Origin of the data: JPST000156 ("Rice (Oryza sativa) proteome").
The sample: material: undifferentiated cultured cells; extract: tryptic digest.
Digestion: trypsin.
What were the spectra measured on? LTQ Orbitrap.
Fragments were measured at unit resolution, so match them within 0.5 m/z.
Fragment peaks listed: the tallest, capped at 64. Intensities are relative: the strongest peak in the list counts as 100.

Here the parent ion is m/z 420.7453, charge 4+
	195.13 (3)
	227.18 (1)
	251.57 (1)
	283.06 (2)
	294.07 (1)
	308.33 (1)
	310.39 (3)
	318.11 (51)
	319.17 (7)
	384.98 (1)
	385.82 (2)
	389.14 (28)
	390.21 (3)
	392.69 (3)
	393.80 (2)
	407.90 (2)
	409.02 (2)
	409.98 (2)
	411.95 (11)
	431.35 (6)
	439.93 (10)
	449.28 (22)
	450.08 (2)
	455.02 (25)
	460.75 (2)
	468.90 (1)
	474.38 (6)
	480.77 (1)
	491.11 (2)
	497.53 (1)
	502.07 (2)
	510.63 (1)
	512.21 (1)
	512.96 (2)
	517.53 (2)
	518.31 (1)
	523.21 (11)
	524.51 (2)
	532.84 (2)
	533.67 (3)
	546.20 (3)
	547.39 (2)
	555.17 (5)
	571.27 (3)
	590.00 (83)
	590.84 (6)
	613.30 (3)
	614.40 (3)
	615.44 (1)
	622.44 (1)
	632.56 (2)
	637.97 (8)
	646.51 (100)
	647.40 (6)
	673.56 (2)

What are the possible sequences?
1. KIPLYQHIANLAGNK (99%)

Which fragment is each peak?
y4 2+ at 195.13, y3 at 318.11, y4 at 389.14, y4 13C at 390.21, b12-H2O 3+ or b12-NH3 3+ at 449.28, b12 3+ at 455.02, b10 2+ at 590.00, b11 2+ at 646.51